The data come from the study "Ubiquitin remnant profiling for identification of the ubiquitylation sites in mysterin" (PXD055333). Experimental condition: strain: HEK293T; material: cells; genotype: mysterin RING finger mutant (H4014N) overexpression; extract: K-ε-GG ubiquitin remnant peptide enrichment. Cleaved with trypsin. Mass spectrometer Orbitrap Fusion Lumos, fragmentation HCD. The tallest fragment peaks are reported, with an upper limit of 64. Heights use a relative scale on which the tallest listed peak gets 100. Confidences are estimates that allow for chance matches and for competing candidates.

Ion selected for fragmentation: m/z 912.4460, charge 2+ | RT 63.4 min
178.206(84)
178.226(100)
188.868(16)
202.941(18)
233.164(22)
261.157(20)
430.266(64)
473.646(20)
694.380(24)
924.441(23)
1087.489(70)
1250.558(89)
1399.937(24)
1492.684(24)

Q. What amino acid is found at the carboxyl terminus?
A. Lysine (K).

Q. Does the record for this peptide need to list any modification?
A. Reportable modification: yes; a diglycine remnant of ubiquitin on K4.

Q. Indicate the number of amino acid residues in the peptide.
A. 14 residues in total.

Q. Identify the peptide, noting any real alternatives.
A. LFAK(+114.04)YYDDTYPSVK [firm, 99%]

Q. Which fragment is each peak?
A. 1250.558 -> y10; 1087.489 -> y9; 430.266 -> y4; 694.380 -> y6; 1492.684 -> y11; 924.441 -> y8; 233.164 -> a2; 261.157 -> b2

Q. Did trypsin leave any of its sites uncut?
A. Count: 0.

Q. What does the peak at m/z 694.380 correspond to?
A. Assignment for m/z 694.380: y6, i.e. the last 6 residues (TYPSVK), charge 1+.

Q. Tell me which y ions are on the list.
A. y4, y6, y8, y9, y10 and y11.

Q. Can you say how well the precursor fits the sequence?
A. The error is -0.2 ppm relative to the theoretical m/z of 912.4462.